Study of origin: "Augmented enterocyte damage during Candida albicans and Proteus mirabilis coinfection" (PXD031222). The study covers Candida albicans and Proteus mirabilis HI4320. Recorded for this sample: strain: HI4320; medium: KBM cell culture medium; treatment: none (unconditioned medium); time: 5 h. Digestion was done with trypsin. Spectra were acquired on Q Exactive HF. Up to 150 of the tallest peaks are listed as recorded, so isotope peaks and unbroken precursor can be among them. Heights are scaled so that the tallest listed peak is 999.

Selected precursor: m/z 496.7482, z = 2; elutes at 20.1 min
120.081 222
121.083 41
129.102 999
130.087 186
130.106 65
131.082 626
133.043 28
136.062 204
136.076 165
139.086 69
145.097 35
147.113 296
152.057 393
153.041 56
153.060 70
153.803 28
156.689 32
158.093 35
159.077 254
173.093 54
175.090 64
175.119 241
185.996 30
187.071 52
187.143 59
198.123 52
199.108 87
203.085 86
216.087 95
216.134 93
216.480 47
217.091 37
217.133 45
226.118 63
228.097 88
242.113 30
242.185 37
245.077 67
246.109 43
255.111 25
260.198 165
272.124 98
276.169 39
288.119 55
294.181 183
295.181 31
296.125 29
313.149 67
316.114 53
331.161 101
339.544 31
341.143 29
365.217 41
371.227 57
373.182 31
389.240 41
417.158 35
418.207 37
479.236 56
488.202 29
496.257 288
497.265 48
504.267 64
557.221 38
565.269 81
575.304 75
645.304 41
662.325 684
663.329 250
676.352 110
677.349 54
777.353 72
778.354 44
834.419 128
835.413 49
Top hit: SASATADELK
Match confidence: 0.99
Modifications: none | Elemental formula: C40H69N11O18 | Precursor error: -0.4 ppm | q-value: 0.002 | Protein: Lipoprotein (PMI0250, B4EUI6) | Protein positions: 77-86 | Protein's organism: Proteus mirabilis | Precursor neutral mass: 991.482 Da | Cleavage: one end was not made by the enzyme | Stretches of unproven order: S1-A2
What each peak is: y1+ (147.113), y2+ (260.198), y3+ (389.240), y4+ (504.267), y5+ (575.304), y6+ (676.352), y8+ (834.419), b2+ (159.077), b3+ (246.109), y1-H2O+ (129.102), y1-NH3+ (130.087), y2-H2O+ (242.185), y3-H2O+ (371.227), b3-H2O+ (228.097), a2+ (131.082), TAD internal (288.119), ADE internal (316.114), ASAT internal (331.161), y1-H2O+ iso1 (130.106), y6+ iso1 (677.349)